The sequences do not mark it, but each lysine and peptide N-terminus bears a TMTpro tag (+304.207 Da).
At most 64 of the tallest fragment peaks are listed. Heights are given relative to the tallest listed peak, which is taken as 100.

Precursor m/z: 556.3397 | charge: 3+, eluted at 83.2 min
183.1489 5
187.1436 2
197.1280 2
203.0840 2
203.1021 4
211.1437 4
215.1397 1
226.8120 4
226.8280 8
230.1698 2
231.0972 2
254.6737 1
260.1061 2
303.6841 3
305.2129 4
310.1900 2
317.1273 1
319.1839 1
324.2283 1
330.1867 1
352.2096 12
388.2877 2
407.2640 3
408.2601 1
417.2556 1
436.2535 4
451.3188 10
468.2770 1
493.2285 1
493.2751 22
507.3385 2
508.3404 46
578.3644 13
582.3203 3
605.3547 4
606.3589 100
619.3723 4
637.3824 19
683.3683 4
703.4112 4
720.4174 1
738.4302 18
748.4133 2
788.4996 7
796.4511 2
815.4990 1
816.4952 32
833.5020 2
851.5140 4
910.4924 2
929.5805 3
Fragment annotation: 451.32 is y1 | 508.34 is y2 | 254.67 is y2(2+) | 637.38 is y3 | 738.43 is y4 | 851.51 is y5 | 436.25 is b1 | 493.28 is b2 | 606.36 is b3 | 703.41 is b4 | 816.50 is b5 | 929.58 is b6 | 619.37 is y3-H2O | 310.19 is y3-H2O(2+) | 720.42 is y4-H2O | 833.50 is y5-H2O | 417.26 is y5-H2O(2+) | 408.26 is a1 | 578.36 is a3 | 788.50 is a5 | 183.15 is internal LP-CO | 187.14 is internal LT-CO | 197.13 is internal LT-H2O | 203.10 is internal TE-CO | 211.14 is internal LP | 215.14 is internal LT | 231.10 is internal TE | 324.23 is internal LPI | 305.21 is whole tag
ID: MGLPILTEGK - moderate, 65%; or MGLPLLTEGK - very low, 35%
These differ only by I and L, which have the same mass.

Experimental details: Digestion was done with trypsin. The mass spectrometer used for acquisition was Orbitrap Fusion Lumos.